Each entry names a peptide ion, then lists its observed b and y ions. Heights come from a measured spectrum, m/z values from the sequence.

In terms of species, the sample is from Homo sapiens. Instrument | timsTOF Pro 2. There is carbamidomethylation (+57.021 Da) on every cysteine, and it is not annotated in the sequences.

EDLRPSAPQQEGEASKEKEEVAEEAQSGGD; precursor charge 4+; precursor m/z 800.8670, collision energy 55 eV
<pre>
1) moz 191.066 | intensity 58 | id y2
2) moz 245.077 | intensity 73 | id b2
3) moz 248.088 | intensity 51 | id y3
4) moz 335.120 | intensity 40 | id y4
5) moz 358.161 | intensity 49 | id b3
6) moz 433.722 | intensity 45 | id b8²⁺
7) moz 463.178 | intensity 62 | id y5
8) moz 497.751 | intensity 55 | id b9²⁺
9) moz 514.262 | intensity 99 | id b4
10) moz 534.215 | intensity 53 | id y6
11) moz 561.781 | intensity 56 | id b10²⁺
12) moz 611.315 | intensity 22 | id b5
13) moz 626.302 | intensity 45 | id b11²⁺
14) moz 654.813 | intensity 35 | id b12²⁺
15) moz 698.347 | intensity 40 | id b6
16) moz 719.334 | intensity 54 | id b13²⁺
17) moz 754.852 | intensity 42 | id b14²⁺
18) moz 769.384 | intensity 100 | id b7
19) moz 792.301 | intensity 42 | id y8
20) moz 798.368 | intensity 47 | id b15²⁺
21) moz 846.882 | intensity 47 | id y16²⁺
22) moz 862.416 | intensity 67 | id b16²⁺
23) moz 863.338 | intensity 33 | id y9
24) moz 866.437 | intensity 32 | id b8
25) moz 882.400 | intensity 35 | id y17²⁺
26) moz 926.937 | intensity 38 | id b17²⁺
27) moz 975.432 | intensity 50 | id y19²⁺
28) moz 990.985 | intensity 37 | id b18²⁺
29) moz 994.495 | intensity 26 | id b9
30) moz 1039.953 | intensity 34 | id y20²⁺
31) moz 1120.027 | intensity 17 | id b20²⁺
32) moz 1122.554 | intensity 27 | id b10
33) moz 1169.562 | intensity 31 | id b21²⁺
34) moz 1216.538 | intensity 42 | id y23²⁺
35) moz 1251.596 | intensity 35 | id b11
36) moz 1308.618 | intensity 21 | id b12
37) moz 1508.698 | intensity 27 | id b14
38) moz 1692.756 | intensity 30 | id y16
</pre>

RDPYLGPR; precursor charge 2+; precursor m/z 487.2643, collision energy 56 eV
<pre>
1) moz 175.119 | intensity 100 | id y1
2) moz 272.135 | intensity 62 | id b2
3) moz 329.193 | intensity 23 | id y3
4) moz 369.188 | intensity 15 | id b3
5) moz 442.277 | intensity 36 | id y4
6) moz 532.251 | intensity 53 | id b4
7) moz 605.341 | intensity 64 | id y5
8) moz 645.336 | intensity 25 | id b5
9) moz 702.357 | intensity 36 | id b6
10) moz 702.393 | intensity 41 | id y6
11) moz 799.410 | intensity 10 | id b7
12) moz 817.420 | intensity 28 | id y7
</pre>

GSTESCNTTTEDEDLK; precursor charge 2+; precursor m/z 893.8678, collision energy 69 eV
<pre>
1) moz 246.108 | intensity 30 | id b3
2) moz 260.197 | intensity 75 | id y2
3) moz 375.151 | intensity 46 | id b4
4) moz 375.224 | intensity 100 | id y3
5) moz 462.183 | intensity 33 | id b5
6) moz 504.266 | intensity 90 | id y4
7) moz 619.293 | intensity 46 | id y5
8) moz 736.257 | intensity 69 | id b7
9) moz 748.336 | intensity 54 | id y6
10) moz 837.304 | intensity 37 | id b8
11) moz 849.384 | intensity 94 | id y7
12) moz 938.352 | intensity 17 | id b9
13) moz 950.431 | intensity 79 | id y8
14) moz 1051.479 | intensity 43 | id y9
15) moz 1165.522 | intensity 66 | id y10
16) moz 1283.469 | intensity 22 | id b12
17) moz 1325.553 | intensity 23 | id y11
18) moz 1412.512 | intensity 18 | id b13
19) moz 1412.585 | intensity 57 | id y12
20) moz 1527.539 | intensity 37 | id b14
21) moz 1541.627 | intensity 50 | id y13
22) moz 1642.675 | intensity 11 | id y14
</pre>

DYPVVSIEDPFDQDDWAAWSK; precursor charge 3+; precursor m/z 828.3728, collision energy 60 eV
<pre>
1) moz 234.145 | intensity 53 | id y2
2) moz 279.098 | intensity 52 | id b2
3) moz 376.150 | intensity 69 | id b3
4) moz 420.224 | intensity 88 | id y3
5) moz 432.206 | intensity 12 | id y7²⁺
6) moz 475.219 | intensity 31 | id b4
7) moz 491.261 | intensity 100 | id y4
8) moz 553.749 | intensity 13 | id y9²⁺
9) moz 562.298 | intensity 40 | id y5
10) moz 574.287 | intensity 46 | id b5
11) moz 611.262 | intensity 20 | id y10²⁺
12) moz 661.319 | intensity 7 | id b6
13) moz 733.323 | intensity 90 | id y12²⁺
14) moz 748.378 | intensity 42 | id y6
15) moz 774.403 | intensity 12 | id b7
16) moz 790.836 | intensity 18 | id y13²⁺
17) moz 863.405 | intensity 34 | id y7
18) moz 903.446 | intensity 27 | id b8
19) moz 978.432 | intensity 43 | id y8
20) moz 1018.473 | intensity 18 | id b9
21) moz 1103.010 | intensity 13 | id y19²⁺
22) moz 1106.490 | intensity 23 | id y9
23) moz 1115.526 | intensity 16 | id b10
24) moz 1221.517 | intensity 41 | id y10
25) moz 1262.594 | intensity 15 | id b11
26) moz 1368.585 | intensity 22 | id y11
27) moz 1465.638 | intensity 25 | id y12
28) moz 1580.665 | intensity 8 | id y13
29) moz 1709.708 | intensity 7 | id y14
30) moz 1822.792 | intensity 17 | id y15
31) moz 1909.824 | intensity 3 | id y16
</pre>

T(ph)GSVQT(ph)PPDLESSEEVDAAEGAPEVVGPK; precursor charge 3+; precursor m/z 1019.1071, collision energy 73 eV
<pre>
1) moz 244.166 | intensity 12 | id y2
2) moz 301.187 | intensity 55 | id y3
3) moz 326.075 | intensity 12 | id b3
4) moz 363.213 | intensity 12 | id y7²⁺
5) moz 398.732 | intensity 11 | id y8²⁺
6) moz 400.255 | intensity 21 | id y4
7) moz 425.143 | intensity 18 | id b4
8) moz 499.324 | intensity 28 | id y5
9) moz 553.202 | intensity 17 | id b5
10) moz 628.366 | intensity 13 | id y6
11) moz 669.849 | intensity 13 | id y14²⁺
12) moz 725.419 | intensity 100 | id y7
13) moz 796.456 | intensity 16 | id y8
14) moz 831.269 | intensity 12 | id b7
15) moz 853.478 | intensity 61 | id y9
16) moz 982.520 | intensity 34 | id y10
17) moz 1043.348 | intensity 5 | id b9
18) moz 1053.557 | intensity 24 | id y11
19) moz 1124.595 | intensity 12 | id y12
20) moz 1156.432 | intensity 6 | id b10
21) moz 1161.553 | intensity 8 | id y23²⁺
22) moz 1239.622 | intensity 17 | id y13
23) moz 1252.060 | intensity 12 | id y24²⁺
24) moz 1285.475 | intensity 2 | id b11
25) moz 1338.690 | intensity 5 | id y14
26) moz 1372.507 | intensity 10 | id b12
27) moz 1467.733 | intensity 7 | id y15
28) moz 1588.582 | intensity 4 | id b14
29) moz 1683.807 | intensity 6 | id y17
30) moz 1717.624 | intensity 8 | id b15
31) moz 1816.693 | intensity 7 | id b16
</pre>

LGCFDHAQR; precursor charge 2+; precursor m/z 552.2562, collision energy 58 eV
<pre>
1) moz 175.119 | intensity 14 | id y1
2) moz 303.178 | intensity 21 | id y2
3) moz 331.143 | intensity 16 | id b3
4) moz 374.215 | intensity 26 | id y3
5) moz 511.274 | intensity 100 | id y4
6) moz 626.300 | intensity 16 | id y5
7) moz 730.298 | intensity 11 | id b6
8) moz 773.369 | intensity 16 | id y6
9) moz 933.400 | intensity 14 | id y7
10) moz 990.421 | intensity 15 | id y8
</pre>

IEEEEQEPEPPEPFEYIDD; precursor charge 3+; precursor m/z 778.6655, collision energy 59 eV
<pre>
1) moz 243.134 | intensity 100 | id b2
2) moz 249.072 | intensity 89 | id y2
3) moz 362.156 | intensity 41 | id y3
4) moz 372.177 | intensity 36 | id b3
5) moz 501.219 | intensity 41 | id b4
6) moz 525.219 | intensity 43 | id y4
7) moz 630.262 | intensity 78 | id b5
8) moz 654.262 | intensity 50 | id y5
9) moz 758.320 | intensity 38 | id b6
10) moz 801.330 | intensity 43 | id y6
11) moz 887.363 | intensity 92 | id b7
12) moz 898.383 | intensity 31 | id y7
13) moz 984.416 | intensity 29 | id b8
14) moz 1113.458 | intensity 49 | id b9
15) moz 1124.478 | intensity 22 | id y9
16) moz 1221.531 | intensity 29 | id y10
17) moz 1307.564 | intensity 22 | id b11
18) moz 1436.606 | intensity 27 | id b12
19) moz 1576.669 | intensity 54 | id y13
</pre>

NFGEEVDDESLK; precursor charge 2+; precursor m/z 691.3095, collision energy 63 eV
<pre>
1) moz 262.119 | intensity 97 | id b2
2) moz 347.229 | intensity 92 | id y3
3) moz 448.183 | intensity 70 | id b4
4) moz 476.271 | intensity 63 | id y4
5) moz 577.225 | intensity 97 | id b5
6) moz 591.298 | intensity 49 | id y5
7) moz 676.294 | intensity 63 | id b6
8) moz 706.325 | intensity 72 | id y6
9) moz 805.394 | intensity 100 | id y7
10) moz 934.436 | intensity 67 | id y8
11) moz 1120.500 | intensity 26 | id y10
</pre>

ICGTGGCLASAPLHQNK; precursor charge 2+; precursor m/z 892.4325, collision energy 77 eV
<pre>
1) moz 261.156 | intensity 37 | id y2
2) moz 274.122 | intensity 52 | id b2
3) moz 389.214 | intensity 83 | id y3
4) moz 432.191 | intensity 71 | id b4
5) moz 526.273 | intensity 84 | id y4
6) moz 546.234 | intensity 72 | id b6
7) moz 639.357 | intensity 50 | id y5
8) moz 706.265 | intensity 56 | id b7
9) moz 736.410 | intensity 100 | id y6
10) moz 807.447 | intensity 24 | id y7
11) moz 819.349 | intensity 21 | id b8
12) moz 894.479 | intensity 12 | id y8
13) moz 965.516 | intensity 23 | id y9
14) moz 1078.600 | intensity 52 | id y10
15) moz 1238.631 | intensity 23 | id y11
16) moz 1295.652 | intensity 12 | id y12
17) moz 1352.674 | intensity 53 | id y13
18) moz 1453.722 | intensity 47 | id y14
19) moz 1510.743 | intensity 11 | id y15
</pre>